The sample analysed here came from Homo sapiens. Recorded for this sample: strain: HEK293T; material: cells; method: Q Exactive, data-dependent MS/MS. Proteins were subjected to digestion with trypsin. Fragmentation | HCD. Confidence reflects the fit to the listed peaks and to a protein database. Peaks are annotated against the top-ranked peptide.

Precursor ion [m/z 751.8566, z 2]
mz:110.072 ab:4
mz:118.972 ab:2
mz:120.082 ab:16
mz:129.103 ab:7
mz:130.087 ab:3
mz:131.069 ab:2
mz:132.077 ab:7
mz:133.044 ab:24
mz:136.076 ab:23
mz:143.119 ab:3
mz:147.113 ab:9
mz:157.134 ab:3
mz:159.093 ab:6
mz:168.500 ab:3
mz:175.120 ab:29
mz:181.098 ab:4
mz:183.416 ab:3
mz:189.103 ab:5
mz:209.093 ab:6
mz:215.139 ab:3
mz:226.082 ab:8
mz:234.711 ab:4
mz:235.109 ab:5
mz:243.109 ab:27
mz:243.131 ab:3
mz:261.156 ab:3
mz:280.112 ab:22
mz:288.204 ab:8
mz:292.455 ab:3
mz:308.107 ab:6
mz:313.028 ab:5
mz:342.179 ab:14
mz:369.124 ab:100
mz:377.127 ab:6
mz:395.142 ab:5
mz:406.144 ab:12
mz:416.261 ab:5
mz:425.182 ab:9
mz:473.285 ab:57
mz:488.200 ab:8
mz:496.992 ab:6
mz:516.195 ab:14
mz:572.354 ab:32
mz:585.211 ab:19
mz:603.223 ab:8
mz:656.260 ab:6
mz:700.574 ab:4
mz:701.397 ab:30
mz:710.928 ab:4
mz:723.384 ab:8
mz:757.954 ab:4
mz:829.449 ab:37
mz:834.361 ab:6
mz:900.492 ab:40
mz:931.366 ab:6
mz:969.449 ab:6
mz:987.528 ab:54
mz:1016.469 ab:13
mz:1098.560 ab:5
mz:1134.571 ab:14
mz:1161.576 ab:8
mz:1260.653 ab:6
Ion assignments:
* 175.120 = y1 +R
* 288.204 = y2 +L
* 416.261 = y3 +Q
* 473.285 = y4 +G
* 572.354 = y5 +V
* 701.397 = y6 +E
* 829.449 = y7 +Q
* 900.492 = y8 +A
* 987.528 = y9 +S
* 209.093 = b2 +(pyro)-QP
* 369.124 = b3 +C(cam)
* 516.195 = b4 +F
* 603.223 = b5 +S
* 931.366 = b8 +AQE
* 585.211 = b5-H2O
* 181.098 = a2
* 488.200 = a4
* 235.109 = FS internal
* 280.112 = C(cam)F-CO internal
* 308.107 = C(cam)F internal
* 377.127 = C(cam)FS-H2O internal
* 395.142 = C(cam)FS internal
* 120.082 = immonium F
* 133.044 = immonium C(cam)
Ranking: {"(pyro)-QPC(cam)FSAQEVGQLR": "99%"}
PTMs: cyclisation to pyroglutamate on the N-terminus and carbamidomethylation on C3; Mass error: +0.2 ppm; Cleavages seen: 11 of 12; Protein: Jerky protein homolog (JRK, O75564); Residues: 504-516; Protein's organism: Homo sapiens; Neutral mass: 1501.699 Da; Residues the ladder does not order: Q1-P2